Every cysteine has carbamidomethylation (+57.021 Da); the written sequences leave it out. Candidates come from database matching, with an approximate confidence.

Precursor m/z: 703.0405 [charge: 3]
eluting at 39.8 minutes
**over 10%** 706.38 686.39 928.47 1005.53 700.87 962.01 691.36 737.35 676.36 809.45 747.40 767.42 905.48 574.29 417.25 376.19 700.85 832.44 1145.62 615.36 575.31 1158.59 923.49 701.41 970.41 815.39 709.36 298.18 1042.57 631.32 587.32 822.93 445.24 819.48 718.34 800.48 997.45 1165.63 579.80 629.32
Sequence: PSLFEYPKPTTVATANTAAK (very high, 99%)
Modified residues: none; Elemental formula: C96H151N23O30; Theoretical neutral mass: 2106.0997 Da; Error: -0.0 ppm; Explained intensity: 38%; Backbone bonds with an ion: 11 of 19; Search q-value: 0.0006; Order not shown by the fragments: P7-K8, P9-T11, A15-K20
Ion assignments: 575.31: y6; 676.36: y7; 747.40: y8; 1145.62: y12; 767.42: y15++; 905.48: y17++; 962.01: y18++; 1005.53: y19++; 298.18: b3; 445.24: b4; 574.29: b5; 737.35: b6; 631.32: b11++; 822.93: y16-H2O++; 709.36: a6

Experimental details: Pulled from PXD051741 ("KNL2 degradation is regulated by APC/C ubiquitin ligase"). The sample comes from Arabidopsis thaliana. Conditions of this sample: extract: IgG bead affinity purification, in-gel tryptic digest. Proteolysis: trypsin. Mass spectrometer: maXis.